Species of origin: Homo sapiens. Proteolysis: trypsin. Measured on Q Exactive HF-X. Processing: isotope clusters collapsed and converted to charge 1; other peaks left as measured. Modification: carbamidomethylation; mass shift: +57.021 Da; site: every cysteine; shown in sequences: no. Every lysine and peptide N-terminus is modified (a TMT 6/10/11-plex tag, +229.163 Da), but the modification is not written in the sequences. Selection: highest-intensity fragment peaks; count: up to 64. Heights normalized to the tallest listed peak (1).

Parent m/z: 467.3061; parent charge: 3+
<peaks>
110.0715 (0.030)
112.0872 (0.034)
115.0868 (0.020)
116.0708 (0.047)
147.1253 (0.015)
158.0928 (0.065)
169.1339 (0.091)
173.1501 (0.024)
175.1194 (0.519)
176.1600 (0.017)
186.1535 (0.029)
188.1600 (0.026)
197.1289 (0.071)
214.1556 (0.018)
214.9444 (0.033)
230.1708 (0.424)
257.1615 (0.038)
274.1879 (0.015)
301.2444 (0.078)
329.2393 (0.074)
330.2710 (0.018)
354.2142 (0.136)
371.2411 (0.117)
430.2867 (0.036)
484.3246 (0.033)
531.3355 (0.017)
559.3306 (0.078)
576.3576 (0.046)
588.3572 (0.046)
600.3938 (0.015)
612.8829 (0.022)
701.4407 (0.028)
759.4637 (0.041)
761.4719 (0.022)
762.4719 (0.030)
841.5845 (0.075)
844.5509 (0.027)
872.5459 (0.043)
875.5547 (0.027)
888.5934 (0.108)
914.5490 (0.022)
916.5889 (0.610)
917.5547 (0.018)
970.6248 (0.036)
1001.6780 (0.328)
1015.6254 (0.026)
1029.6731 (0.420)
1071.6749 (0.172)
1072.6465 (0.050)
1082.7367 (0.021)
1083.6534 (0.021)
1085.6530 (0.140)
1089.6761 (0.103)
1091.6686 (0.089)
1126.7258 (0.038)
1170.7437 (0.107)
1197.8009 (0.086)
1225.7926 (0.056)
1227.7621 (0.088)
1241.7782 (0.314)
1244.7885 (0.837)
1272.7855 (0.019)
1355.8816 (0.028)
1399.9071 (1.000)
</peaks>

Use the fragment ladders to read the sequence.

The precursor m/z of 467.3061 at charge 3+ translates to a neutral mass of 1398.896 Da.

Reading from the C-terminal end, the y series starts at water plus a proton (19.018):
y1 175.1194: +156.1016 = R
y2 274.1879: +99.0685 = V
y3 371.2411: +97.0532 = P
y4 484.3246: +113.0835 = L/I
y5 841.5845: +357.2599 = K(+229.16)
y6 970.6248: +129.0403 = E
y7 1071.6749: +101.0501 = T
What is left from the last y ion to MH+: 328.23 = V with the terminal +229.16

We read the b series from the N-terminus, starting from a proton (1.007):
b1 329.2393: +328.2320 = V with the terminal +229.16
b2 430.2867: +101.0474 = T
b3 559.3306: +129.0439 = E
b4 916.5889: +357.2583 = K(+229.16)
b5 1029.6731: +113.0842 = L/I
b6 1126.7258: +97.0527 = P
b7 1225.7926: +99.0668 = V
Between the last b ion and the whole peptide (MH+ - H2O): 156.10 = R

Match = VTEKIPVR, mass (calc.) = 1398.896 Da. Note that the steps do not separate L from I.

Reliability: confident
Interpreted peaks: 112.0872 Imm-R-NH3, 158.0928 y1-NH3, 175.1194 y1, 230.1708 cleaved tag, 257.1615 y2-NH3, 274.1879 y2, 301.2444 a1, 329.2393 b1, 354.2142 y3-NH3, 371.2411 y3, 430.2867 b2, 484.3246 y4, 531.3355 a3, 559.3306 b3, 588.3572 TEK internal, 600.3938 EKI internal, 701.4407 TEKI internal, 841.5845 y5, 888.5934 a4, 916.5889 b4, 970.6248 y6, 1001.6780 a5, 1029.6731 b5, 1071.6749 y7, 1126.7258 b6, 1197.8009 a7, 1225.7926 b7, 1399.9071 precursor